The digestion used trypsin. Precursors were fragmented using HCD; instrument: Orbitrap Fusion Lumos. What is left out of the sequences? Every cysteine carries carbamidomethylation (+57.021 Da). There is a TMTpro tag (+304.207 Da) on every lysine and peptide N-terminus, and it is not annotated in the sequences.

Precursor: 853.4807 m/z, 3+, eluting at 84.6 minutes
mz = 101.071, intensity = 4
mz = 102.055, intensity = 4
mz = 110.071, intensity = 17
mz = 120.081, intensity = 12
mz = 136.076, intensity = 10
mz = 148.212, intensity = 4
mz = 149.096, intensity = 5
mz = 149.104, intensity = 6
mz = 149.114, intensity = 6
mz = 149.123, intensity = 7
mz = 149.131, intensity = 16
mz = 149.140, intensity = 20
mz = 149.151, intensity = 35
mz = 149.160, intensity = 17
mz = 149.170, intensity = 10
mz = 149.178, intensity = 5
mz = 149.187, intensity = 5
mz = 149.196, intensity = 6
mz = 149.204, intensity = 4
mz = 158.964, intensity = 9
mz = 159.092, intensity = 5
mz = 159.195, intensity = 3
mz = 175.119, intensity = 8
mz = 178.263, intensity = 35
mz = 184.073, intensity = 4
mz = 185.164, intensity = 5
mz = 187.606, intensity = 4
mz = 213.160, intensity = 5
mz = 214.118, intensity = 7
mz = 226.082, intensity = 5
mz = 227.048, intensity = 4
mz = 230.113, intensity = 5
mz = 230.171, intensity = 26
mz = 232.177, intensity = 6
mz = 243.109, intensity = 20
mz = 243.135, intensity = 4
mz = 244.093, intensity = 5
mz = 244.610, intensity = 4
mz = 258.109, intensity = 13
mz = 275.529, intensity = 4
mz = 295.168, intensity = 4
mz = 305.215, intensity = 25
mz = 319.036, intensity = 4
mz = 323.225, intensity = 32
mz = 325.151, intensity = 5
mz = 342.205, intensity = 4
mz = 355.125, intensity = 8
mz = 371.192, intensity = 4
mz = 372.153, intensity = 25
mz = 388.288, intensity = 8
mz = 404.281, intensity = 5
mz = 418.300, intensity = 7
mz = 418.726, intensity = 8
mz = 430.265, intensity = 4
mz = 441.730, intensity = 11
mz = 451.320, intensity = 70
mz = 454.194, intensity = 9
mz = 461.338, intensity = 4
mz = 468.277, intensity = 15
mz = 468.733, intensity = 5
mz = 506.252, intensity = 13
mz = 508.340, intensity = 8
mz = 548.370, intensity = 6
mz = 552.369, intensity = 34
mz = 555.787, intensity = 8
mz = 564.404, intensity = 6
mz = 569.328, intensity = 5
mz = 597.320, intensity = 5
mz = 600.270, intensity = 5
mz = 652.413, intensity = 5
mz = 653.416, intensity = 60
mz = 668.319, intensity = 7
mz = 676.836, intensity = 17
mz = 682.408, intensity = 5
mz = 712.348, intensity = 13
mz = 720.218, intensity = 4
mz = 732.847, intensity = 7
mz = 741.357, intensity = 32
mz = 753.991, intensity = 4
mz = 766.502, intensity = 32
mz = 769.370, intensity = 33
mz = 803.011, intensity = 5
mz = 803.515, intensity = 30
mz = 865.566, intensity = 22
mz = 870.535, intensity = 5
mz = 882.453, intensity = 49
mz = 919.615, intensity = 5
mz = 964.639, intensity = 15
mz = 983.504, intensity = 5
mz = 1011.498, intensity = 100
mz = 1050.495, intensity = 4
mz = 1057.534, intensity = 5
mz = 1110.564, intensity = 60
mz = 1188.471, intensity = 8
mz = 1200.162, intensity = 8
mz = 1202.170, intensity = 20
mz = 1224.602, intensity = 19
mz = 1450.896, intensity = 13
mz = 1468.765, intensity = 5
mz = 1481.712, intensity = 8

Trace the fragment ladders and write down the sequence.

Precursor: m/z 853.4807; charge: 3+; neutral mass: 2557.420 Da.

Beginning at water plus a proton (19.018), read the y ions from the C-terminus:
y1 451.320: +432.302 = K(+304.21)
y2 552.369: +101.049 = T
y3 653.416: +101.047 = T
y4 766.502: +113.086 = L/I
y5 865.566: +99.064 = V
y6 964.639: +99.073 = V
From: last y ion; to: whole peptide (MH+); difference: 1593.79 = a stretch of undetermined residues

b series | from N-terminus | start H+ (1.007):
b1 468.277: +467.270 = Y with the terminal +304.21
b2 597.320: +129.043 = E
b3 712.348: +115.028 = D
b4 769.370: +57.022 = G
b5 882.453: +113.083 = L/I
b6 1011.498: +129.045 = E
b7 1110.564: +99.066 = V
b8 1224.602: +114.038 = N
b10 1481.712: +257.110 = a gap that may be A + W, or E + Q (this step gives no order)

Across the two ladders, b 1481.712 to the complement of y 964.639: 113.08 = L/I

Reading, N- to C-terminus: YEDGLEVN[257.110]LVVLTTK (unresolved stretches are given as masses). Read L as L or I.

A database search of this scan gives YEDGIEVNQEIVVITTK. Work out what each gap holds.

QE accounts for the 257.110 gap (calc. 257.101).
Total: 2557.414 Da calculated, 2557.420 Da from the precursor.

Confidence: 99%
Peak annotations: y1+ +K 451.32 | y2+ +T 552.37 | y3+ +T 653.42 | y4+ +I 766.50 | y5+ +V 865.57 | y6+ +V 964.64 | b1+ +Y 468.28 | b2+ +E 597.32 | b3+ +D 712.35 | b4+ +G 769.37 | b5+ +I 882.45 | b6+ +E 1011.50 | b7+ +V 1110.56 | b8+ +N 1224.60 | b10+ +QE 1481.71 | a2+ 569.33 | a6+ 983.50 | IV-CO internal 185.16 | IV internal 213.16 | VN internal 214.12 | QE-CO internal 230.11 | NQ internal 243.11 | IE internal 243.14 | QE internal 258.11 | IEV internal 342.21 | QEI internal 371.19 | NQE internal 372.15 | Imm-Q 101.07 | Imm-E 102.06 | Imm-Y 136.08 | whole tag 305.22